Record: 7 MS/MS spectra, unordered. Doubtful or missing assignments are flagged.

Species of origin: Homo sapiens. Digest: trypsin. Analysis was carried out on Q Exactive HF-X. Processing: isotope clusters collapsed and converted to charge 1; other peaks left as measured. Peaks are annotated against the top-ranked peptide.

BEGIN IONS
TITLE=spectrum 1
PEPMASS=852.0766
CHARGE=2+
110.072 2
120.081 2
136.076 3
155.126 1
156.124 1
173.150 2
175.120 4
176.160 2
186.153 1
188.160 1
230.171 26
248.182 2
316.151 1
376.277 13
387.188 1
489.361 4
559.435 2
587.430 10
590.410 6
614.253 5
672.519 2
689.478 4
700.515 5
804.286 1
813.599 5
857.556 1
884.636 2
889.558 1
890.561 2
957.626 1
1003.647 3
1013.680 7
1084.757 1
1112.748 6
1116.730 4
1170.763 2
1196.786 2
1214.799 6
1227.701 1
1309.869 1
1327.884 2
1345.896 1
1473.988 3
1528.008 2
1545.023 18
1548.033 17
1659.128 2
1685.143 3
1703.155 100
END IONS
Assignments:
376.277  y(1) +K[TMT6plex]
489.361  y(2) +L
590.410  y(3) +T
689.478  y(4) +V
889.558  y(6) +AE
587.430  b(1) +[TMT6plex]-K[TMT6plex]
700.515  b(2) +L
813.599  b(3) +L
884.636  b(4) +A
1013.680  b(5) +E
1112.748  b(6) +V
559.435  a(1)
672.519  a(2)
1084.757  a(6)
230.171  intact tag
890.561  y(6) isotope
Interpretation: [TMT6plex]-K[TMT6plex]LLAEVTLK[TMT6plex] picked at isotope +1
How sure: 99%
Alternative assignments: nothing close
Modified residues: a TMT 6/10/11-plex tag on the N-terminus, a TMT 6/10/11-plex tag on K1 and a TMT 6/10/11-plex tag on K9 | Calculated mass: 1701.1373 Da | Intensity explained: 33% | Source protein: Phenylalanine--tRNA ligase alpha subunit (FARSA, Q9Y285) | Location: 163-171 | Observed mass: 1702.139 Da (M+1 peak)

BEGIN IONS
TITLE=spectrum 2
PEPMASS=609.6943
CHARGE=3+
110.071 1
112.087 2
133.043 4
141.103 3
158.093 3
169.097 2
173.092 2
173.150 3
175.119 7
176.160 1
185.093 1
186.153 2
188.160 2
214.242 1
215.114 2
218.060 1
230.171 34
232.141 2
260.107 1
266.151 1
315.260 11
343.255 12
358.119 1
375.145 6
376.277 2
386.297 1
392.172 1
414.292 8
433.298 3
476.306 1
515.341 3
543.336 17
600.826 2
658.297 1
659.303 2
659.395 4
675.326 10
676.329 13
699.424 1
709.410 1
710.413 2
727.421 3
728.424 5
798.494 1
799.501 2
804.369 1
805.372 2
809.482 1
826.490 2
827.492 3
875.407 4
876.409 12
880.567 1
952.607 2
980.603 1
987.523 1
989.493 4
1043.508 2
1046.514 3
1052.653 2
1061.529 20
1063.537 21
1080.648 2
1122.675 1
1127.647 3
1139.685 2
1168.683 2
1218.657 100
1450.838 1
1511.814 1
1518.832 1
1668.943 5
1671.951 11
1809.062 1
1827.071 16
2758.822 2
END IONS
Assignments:
376.277  y(1) +K[TMT6plex]
433.298  y(2) +G
659.395  y(4) +PE
1080.648  b(6)
728.424  y(5)-H2O
987.523  y(8)-H2O
1052.653  a(6)
230.171  intact tag
Interpretation: [TMT6plex]-FSK[TMT6plex]SATSPEGK[TMT6plex] picked at isotope +1
How sure: 60%
Alternative assignments: nothing close
Observed mass: 1826.061 Da (M+1 peak)

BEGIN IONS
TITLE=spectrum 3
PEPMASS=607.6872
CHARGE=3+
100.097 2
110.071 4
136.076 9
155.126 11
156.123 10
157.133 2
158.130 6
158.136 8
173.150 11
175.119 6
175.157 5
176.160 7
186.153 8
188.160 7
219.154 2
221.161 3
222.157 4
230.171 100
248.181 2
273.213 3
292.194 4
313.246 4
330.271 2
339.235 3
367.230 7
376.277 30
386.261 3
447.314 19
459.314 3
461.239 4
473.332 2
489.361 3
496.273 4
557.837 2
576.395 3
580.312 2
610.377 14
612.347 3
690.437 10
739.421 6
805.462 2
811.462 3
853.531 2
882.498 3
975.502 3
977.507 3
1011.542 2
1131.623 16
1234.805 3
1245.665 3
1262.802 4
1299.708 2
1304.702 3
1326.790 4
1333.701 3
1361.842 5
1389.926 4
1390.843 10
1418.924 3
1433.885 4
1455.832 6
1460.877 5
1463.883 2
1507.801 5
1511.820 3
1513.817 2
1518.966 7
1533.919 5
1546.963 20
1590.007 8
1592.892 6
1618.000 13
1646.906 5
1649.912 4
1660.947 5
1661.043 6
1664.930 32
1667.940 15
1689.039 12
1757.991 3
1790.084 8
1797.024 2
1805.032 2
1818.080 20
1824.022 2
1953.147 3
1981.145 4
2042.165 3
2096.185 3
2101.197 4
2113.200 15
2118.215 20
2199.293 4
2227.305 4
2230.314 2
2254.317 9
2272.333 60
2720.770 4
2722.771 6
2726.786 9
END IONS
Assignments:
376.277  y(1) +K[TMT6plex]
489.361  y(2) +L
576.395  y(3) +S
690.437  y(4) +N
805.462  y(5) +D
367.230  b(1) +[TMT6plex]-H
496.273  b(2) +E
853.531  b(3) +K[TMT6plex]
1131.623  b(5) +YD
1245.665  b(6) +N
339.235  a(1)
110.071  imm. H
136.076  imm. Y
230.171  intact tag
Interpretation: [TMT6plex]-HEK[TMT6plex]YDNSLK[TMT6plex]
How sure: 90%
Alternative assignments: nothing close
Modified residues: a TMT 6/10/11-plex tag on the N-terminus, a TMT 6/10/11-plex tag on K3 and a TMT 6/10/11-plex tag on K9 | Calculated mass: 1820.0401 Da | Error: -0.2 ppm | Intensity explained: 26% | Source protein: Glyceraldehyde-3-phosphate dehydrogenase (GAPDH, P04406) | Location: 137-145 | Observed mass: 1820.040 Da

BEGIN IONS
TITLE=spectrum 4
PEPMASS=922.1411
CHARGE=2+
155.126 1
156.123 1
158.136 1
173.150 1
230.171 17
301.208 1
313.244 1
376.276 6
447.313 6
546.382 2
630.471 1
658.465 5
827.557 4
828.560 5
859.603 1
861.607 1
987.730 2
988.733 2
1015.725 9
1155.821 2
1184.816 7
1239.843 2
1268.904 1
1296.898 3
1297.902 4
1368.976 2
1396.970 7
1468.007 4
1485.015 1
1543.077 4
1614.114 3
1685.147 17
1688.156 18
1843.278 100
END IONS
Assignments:
376.276  y(1) +K[TMT6plex]
447.313  y(2) +A
546.382  y(3) +V
827.557  y(6) +PAL
1184.816  y(7) +K[TMT6plex]
301.208  b(1) +[TMT6plex]-A
658.465  b(2) +K[TMT6plex]
1015.725  b(3) +K[TMT6plex]
1296.898  b(6) +PAL
630.471  a(2)
987.730  a(3)
1268.904  a(6)
230.171  intact tag
828.560  y(6) isotope
988.733  a(3) isotope
1297.902  b(6) isotope
Interpretation: [TMT6plex]-AK[TMT6plex]K[TMT6plex]PALVAK[TMT6plex] picked at isotope +1
How sure: 99%
Alternative assignments: nothing close
Modified residues: a TMT 6/10/11-plex tag on the N-terminus, a TMT 6/10/11-plex tag on K2, a TMT 6/10/11-plex tag on K3 and a TMT 6/10/11-plex tag on K9 | Calculated mass: 1841.2638 Da | Intensity explained: 32% | Observed mass: 1842.268 Da (M+1 peak)

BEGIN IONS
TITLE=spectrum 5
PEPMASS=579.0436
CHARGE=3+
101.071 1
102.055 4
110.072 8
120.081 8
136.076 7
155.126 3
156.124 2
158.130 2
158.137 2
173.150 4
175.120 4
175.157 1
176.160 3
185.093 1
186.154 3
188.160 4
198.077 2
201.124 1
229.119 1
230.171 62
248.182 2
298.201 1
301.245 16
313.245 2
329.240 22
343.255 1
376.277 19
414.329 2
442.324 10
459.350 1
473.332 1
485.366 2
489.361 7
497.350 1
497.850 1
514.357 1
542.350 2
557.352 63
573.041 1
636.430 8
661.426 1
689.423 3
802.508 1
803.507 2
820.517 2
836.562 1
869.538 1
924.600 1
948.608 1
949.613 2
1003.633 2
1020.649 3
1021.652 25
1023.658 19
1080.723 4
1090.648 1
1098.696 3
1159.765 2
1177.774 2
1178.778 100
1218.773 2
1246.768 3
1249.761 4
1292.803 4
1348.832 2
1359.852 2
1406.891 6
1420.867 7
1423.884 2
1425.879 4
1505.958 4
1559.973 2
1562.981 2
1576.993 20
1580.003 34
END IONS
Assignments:
376.277  y(1) +K[TMT6plex]
489.361  y(2) +L
636.430  y(3) +F
497.350  y(4)^2 +K[TMT6plex]
1080.723  y(5) +S
1177.774  y(6) +P
1292.803  y(7) +D
329.240  b(1) +[TMT6plex]-V
442.324  b(2) +L
557.352  b(3) +D
1098.696  b(6) +PSK[TMT6plex]
1159.765  y(6)-H2O
301.245  a(1)
414.329  a(2)
573.041  precursor-NH3^3
542.350  int PSK[TMT6plex]
689.423  int PSK[TMT6plex]F
802.508  int PSK[TMT6plex]FL
120.081  imm. F
230.171  intact tag
497.850  y(4)^2 isotope
803.507  int PSK[TMT6plex]FL isotope
1178.778  y(6) isotope
Interpretation: [TMT6plex]-VLDPSK[TMT6plex]FLK[TMT6plex] picked at isotope +1
How sure: 99%
Alternative assignments: nothing close
Modified residues: a TMT 6/10/11-plex tag on the N-terminus, a TMT 6/10/11-plex tag on K6 and a TMT 6/10/11-plex tag on K9 | Calculated mass: 1733.1060 Da | Intensity explained: 61% | Source protein: Eukaryotic translation initiation factor 4 gamma 3 (EIF4G3, O43432) | Location: 1046-1054 | Observed mass: 1734.109 Da (M+1 peak)

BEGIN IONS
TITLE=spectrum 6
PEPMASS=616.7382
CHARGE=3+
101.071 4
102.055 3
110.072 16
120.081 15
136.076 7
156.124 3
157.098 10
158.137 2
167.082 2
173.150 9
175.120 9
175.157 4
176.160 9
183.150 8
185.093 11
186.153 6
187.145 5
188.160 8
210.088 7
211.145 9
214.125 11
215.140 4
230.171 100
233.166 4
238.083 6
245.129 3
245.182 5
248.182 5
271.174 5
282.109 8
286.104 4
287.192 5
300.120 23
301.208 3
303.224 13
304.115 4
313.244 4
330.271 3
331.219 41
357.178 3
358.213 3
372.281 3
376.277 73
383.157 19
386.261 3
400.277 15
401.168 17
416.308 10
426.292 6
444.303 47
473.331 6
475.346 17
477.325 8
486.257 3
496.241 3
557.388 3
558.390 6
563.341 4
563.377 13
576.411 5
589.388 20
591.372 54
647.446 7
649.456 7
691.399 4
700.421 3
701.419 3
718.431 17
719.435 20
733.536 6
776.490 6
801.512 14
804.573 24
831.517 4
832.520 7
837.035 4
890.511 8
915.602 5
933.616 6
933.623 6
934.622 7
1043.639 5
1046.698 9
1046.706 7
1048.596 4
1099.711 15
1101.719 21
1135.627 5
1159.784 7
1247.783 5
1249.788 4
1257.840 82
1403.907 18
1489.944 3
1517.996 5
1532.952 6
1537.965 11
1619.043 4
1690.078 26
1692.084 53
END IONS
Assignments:
376.277  y(1) +K[TMT6plex]
733.536  y(2) +K[TMT6plex]
804.573  y(3) +A
933.616  y(4) +E
1046.698  y(5) +I
1159.784  y(6) +L
1403.907  y(8) +FP
331.219  b(1) +[TMT6plex]-T
444.303  b(2) +L
591.372  b(3) +F
801.512  b(5) +PL
1043.639  b(7) +IE
915.602  y(4)-H2O
426.292  b(2)-H2O
303.224  a(1)
416.308  a(2)
563.377  a(3)
358.213  int LFP
102.055  imm. E
120.081  imm. F
230.171  intact tag
934.622  y(4) isotope
Interpretation: [TMT6plex]-TLFPLIEAK[TMT6plex]K[TMT6plex] picked at isotope +1
How sure: 99%
Alternative assignments: nothing close
Modified residues: a TMT 6/10/11-plex tag on the N-terminus, a TMT 6/10/11-plex tag on K9 and a TMT 6/10/11-plex tag on K10 | Calculated mass: 1846.1900 Da | Intensity explained: 40% | Source protein: X-ray repair cross-complementing protein 5 (XRCC5, P13010) | Location: 535-544 | Observed mass: 1847.193 Da (M+1 peak)

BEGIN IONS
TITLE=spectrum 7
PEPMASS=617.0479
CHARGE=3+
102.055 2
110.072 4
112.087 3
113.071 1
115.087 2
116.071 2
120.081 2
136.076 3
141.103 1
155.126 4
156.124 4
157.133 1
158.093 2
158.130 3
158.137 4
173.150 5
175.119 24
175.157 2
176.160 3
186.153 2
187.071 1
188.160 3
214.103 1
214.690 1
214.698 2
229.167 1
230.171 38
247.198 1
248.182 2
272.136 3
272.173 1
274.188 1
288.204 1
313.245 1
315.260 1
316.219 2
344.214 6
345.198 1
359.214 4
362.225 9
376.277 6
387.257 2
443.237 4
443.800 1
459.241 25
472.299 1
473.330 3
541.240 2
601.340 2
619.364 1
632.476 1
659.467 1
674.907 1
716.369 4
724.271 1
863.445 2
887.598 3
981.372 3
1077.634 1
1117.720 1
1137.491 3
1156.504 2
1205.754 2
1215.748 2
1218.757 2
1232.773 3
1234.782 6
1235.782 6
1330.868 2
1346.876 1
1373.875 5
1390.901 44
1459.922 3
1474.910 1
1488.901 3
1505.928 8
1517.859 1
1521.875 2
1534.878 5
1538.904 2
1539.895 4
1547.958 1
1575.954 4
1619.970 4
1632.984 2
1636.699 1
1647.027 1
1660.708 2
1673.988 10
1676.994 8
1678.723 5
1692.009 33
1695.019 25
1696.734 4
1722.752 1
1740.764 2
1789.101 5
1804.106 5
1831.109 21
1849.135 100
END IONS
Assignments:
175.119  y(1) +R
274.188  y(2) +V
619.364  y(5) +LMT
1390.901  y(8) +GK[TMT6plex]K[TMT6plex]
1505.928  y(9) +N[Deamidated]
344.214  b(1) +[TMT6plex]-N
459.241  b(2) +N[Deamidated]
1474.910  b(7)
1575.954  b(8) +T
158.093  y(1)-NH3
1373.875  y(8)-NH3
1488.901  y(9)-NH3
316.219  a(1)
1547.958  a(8)
1849.135  precursor
112.087  imm. R-NH3
230.171  intact tag
Interpretation: [TMT6plex]-NN[Deamidated]GK[TMT6plex]K[TMT6plex]LMTVR
How sure: 99%
Alternative assignments: nothing close
Modified residues: a TMT 6/10/11-plex tag on the N-terminus, deamidation on N2, a TMT 6/10/11-plex tag on K4 and a TMT 6/10/11-plex tag on K5 | Calculated mass: 1848.1224 Da | Error: -0.3 ppm | Intensity explained: 47% | Source protein: Small ribosomal subunit protein uS7 (RPS5, P46782) | Location: 82-91 | Observed mass: 1848.122 Da